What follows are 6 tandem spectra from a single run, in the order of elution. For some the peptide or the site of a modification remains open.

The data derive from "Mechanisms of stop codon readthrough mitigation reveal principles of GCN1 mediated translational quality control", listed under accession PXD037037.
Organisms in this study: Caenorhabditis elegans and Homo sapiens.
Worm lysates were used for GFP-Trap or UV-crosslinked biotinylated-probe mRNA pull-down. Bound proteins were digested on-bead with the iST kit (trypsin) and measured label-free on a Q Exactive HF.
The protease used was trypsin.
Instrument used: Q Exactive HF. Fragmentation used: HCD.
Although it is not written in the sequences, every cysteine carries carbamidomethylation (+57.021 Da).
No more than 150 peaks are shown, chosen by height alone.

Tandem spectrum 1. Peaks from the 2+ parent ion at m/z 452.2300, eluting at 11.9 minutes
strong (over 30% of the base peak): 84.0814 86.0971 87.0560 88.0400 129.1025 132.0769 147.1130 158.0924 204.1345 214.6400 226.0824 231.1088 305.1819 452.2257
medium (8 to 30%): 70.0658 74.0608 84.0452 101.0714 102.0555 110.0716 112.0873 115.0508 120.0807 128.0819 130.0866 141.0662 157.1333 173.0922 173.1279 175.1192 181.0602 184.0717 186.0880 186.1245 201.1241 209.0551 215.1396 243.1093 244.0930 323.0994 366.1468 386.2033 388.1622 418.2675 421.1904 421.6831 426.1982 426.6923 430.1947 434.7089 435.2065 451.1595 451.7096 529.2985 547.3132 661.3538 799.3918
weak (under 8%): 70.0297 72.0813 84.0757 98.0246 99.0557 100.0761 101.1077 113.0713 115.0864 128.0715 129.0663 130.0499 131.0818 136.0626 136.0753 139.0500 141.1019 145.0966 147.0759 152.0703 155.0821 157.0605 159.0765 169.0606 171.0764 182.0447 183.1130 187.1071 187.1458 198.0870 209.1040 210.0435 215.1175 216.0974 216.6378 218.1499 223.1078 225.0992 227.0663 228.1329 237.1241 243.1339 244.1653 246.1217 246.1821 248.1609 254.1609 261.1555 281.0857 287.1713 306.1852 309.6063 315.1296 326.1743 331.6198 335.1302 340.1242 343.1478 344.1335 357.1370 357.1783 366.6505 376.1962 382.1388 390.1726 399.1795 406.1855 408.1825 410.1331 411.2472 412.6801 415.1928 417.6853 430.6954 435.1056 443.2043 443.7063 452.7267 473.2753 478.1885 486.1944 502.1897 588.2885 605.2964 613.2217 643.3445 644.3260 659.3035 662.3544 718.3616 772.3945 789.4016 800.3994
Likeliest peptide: NQNEITGK
Match confidence: very high
Backbone bonds with an ion: 6 of 7
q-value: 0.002
Peak assignments: 74.0608 = imm. T, 84.0452 = imm. E-18, 84.0814 = imm. K-17, 86.0971 = imm. L/I, 87.0560 = a(1), 101.0714 = imm. Q, 101.1077 = imm. K, 102.0555 = imm. E, 129.1025 = y(1)-18, 130.0866 = y(1)-17, 147.1130 = y(1), 186.1245 = y(2)-18, 187.1071 = y(2)-17, 201.1241 = y(4)-17^2, 204.1345 = y(2), 215.1175 = a(2), 225.0992 = b(2)-18, 226.0824 = b(2)-17, 243.1093 = b(2), 287.1713 = y(3)-18, 305.1819 = y(3), 306.1852 = y(3)+i, 340.1242 = b(3)-17, 357.1783 = int NEI, 386.2033 = y(7)-18^2, 418.2675 = y(4), 486.1944 = b(4), 529.2985 = y(5)-18, 547.3132 = y(5), 643.3445 = y(6)-18, 644.3260 = y(6)-17, 661.3538 = y(6), 662.3544 = y(6)+i

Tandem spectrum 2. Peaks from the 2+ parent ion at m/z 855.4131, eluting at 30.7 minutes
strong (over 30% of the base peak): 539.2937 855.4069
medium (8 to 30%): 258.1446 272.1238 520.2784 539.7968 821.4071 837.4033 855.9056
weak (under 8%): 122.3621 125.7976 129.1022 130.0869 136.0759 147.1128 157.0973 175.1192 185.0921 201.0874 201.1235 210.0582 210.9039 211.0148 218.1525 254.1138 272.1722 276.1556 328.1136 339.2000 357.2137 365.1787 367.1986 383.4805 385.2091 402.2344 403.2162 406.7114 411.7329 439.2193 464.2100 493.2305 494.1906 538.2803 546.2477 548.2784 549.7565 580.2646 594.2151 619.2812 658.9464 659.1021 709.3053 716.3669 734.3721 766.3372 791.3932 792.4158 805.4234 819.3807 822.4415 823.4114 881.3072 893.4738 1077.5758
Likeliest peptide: unidentified

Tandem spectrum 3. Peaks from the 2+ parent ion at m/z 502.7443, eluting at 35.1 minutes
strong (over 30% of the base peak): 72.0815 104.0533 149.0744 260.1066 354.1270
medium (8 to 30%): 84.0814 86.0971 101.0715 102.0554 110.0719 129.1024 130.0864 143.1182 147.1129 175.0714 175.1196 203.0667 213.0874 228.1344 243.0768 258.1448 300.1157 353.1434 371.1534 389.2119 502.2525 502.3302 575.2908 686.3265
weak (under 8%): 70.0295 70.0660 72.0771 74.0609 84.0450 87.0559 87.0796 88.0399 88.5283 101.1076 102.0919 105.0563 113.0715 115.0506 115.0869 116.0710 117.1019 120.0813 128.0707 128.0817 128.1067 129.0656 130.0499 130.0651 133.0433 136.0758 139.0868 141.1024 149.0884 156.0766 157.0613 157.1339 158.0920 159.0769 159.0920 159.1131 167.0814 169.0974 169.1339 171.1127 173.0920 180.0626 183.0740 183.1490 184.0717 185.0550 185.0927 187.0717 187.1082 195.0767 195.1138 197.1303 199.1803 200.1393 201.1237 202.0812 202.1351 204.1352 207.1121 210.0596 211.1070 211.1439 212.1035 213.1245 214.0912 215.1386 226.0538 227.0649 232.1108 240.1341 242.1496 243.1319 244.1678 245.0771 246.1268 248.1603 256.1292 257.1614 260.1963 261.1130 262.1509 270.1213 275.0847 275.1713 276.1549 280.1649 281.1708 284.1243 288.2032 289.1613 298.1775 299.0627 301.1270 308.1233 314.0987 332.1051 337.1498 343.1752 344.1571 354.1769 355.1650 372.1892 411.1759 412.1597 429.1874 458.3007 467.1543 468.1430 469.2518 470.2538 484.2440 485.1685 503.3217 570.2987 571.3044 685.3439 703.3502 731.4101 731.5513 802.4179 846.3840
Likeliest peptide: DSVQWNQK
Match confidence: high
Backbone bonds with an ion: 6 of 7
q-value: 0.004
Peak assignments: 72.0815 = imm. V, 84.0450 = imm. Q-17, 84.0814 = imm. K-17, 87.0559 = imm. N, 88.0399 = a(1), 101.0715 = imm. Q, 101.1076 = imm. K, 129.1024 = y(1)-18, 130.0864 = y(1)-17, 147.1129 = y(1), 159.0920 = imm. W, 175.0714 = a(2), 185.0550 = b(2)-18, 203.0667 = b(2), 257.1614 = y(2)-18, 258.1448 = y(2)-17, 275.1713 = y(2), 284.1243 = b(3)-18, 372.1892 = y(3)-17, 389.2119 = y(3), 575.2908 = y(4), 686.3265 = y(5)-17, 703.3502 = y(5), 802.4179 = y(6)

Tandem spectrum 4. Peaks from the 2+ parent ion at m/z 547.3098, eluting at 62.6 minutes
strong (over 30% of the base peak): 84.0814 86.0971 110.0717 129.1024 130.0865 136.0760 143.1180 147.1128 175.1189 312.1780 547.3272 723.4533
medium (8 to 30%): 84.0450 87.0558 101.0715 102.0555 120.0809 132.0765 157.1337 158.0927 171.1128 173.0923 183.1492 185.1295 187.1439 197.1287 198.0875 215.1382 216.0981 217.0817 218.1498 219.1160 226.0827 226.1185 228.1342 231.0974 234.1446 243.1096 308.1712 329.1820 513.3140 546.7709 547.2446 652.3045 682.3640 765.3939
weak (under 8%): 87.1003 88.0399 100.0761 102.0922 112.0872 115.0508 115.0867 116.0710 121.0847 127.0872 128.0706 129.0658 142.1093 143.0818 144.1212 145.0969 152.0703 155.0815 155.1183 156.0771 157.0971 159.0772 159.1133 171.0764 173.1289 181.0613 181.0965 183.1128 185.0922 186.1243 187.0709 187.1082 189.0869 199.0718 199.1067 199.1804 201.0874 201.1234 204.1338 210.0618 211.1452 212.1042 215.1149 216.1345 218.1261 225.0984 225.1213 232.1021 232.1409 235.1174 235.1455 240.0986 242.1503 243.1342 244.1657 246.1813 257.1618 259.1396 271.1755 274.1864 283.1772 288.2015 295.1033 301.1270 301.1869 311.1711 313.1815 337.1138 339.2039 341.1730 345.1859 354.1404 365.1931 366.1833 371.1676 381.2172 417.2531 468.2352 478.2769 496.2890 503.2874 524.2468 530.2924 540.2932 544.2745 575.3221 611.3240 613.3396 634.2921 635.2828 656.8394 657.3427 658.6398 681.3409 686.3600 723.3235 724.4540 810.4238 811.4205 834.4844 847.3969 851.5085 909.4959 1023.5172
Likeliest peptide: NQQPLPQIR
Match confidence: moderate
Peak assignments: 84.0450 = imm. Q-17, 86.0971 = imm. L/I, 87.0558 = a(1), 87.1003 = imm. L/I+i, 101.0715 = imm. Q, 112.0872 = imm. R-17, 158.0927 = y(1)-17, 175.1189 = y(1), 215.1149 = a(2), 225.0984 = b(2)-18, 226.0827 = b(2)-17, 243.1096 = b(2), 257.1618 = y(4)^2, 271.1755 = y(2)-17, 288.2015 = y(2), 339.2039 = int QPL, 354.1404 = b(3)-17, 371.1676 = b(3), 496.2890 = y(4)-17, 513.3140 = y(4), 723.4533 = y(6), 724.4540 = y(6)+i, 834.4844 = y(7)-17, 851.5085 = y(7)

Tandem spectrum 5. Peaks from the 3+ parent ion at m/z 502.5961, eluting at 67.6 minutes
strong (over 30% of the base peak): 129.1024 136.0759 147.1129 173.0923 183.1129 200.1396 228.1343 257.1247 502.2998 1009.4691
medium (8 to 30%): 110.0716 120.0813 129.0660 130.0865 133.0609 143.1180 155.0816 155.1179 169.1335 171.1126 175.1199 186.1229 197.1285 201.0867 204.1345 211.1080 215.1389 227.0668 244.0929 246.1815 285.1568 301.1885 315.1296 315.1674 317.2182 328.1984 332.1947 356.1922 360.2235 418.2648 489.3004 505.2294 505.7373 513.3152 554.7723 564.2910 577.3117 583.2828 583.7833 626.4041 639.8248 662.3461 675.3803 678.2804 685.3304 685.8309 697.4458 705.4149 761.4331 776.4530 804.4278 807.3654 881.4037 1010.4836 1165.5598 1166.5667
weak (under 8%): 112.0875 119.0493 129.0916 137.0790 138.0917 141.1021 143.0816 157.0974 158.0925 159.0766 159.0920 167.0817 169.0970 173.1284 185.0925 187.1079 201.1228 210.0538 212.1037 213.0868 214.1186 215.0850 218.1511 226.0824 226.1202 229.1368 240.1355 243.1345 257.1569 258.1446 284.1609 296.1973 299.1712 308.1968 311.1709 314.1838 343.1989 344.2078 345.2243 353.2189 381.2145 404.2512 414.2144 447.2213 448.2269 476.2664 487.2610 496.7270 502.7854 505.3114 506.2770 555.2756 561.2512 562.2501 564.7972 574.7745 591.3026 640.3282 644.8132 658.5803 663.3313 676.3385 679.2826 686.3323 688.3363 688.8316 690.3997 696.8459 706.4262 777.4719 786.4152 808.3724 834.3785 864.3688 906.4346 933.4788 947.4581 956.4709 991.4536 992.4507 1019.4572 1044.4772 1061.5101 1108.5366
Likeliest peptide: unknown

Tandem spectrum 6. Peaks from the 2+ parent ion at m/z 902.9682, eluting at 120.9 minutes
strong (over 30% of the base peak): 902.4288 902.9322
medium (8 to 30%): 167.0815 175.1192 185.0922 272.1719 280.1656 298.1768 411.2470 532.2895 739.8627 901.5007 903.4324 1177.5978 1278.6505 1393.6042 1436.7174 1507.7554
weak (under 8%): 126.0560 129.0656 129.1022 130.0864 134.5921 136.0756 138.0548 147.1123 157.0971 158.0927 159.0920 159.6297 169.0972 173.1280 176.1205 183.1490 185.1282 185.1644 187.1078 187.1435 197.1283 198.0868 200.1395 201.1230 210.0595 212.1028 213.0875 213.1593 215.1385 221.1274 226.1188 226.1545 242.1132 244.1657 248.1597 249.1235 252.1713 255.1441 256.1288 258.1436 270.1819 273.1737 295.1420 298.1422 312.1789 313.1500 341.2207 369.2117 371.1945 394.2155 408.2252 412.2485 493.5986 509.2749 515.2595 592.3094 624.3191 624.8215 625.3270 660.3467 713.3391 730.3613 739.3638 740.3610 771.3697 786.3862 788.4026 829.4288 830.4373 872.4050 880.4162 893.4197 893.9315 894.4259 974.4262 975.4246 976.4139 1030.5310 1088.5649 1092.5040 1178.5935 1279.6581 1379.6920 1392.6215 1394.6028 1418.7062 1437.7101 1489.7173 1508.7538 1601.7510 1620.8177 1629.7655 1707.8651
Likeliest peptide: unknown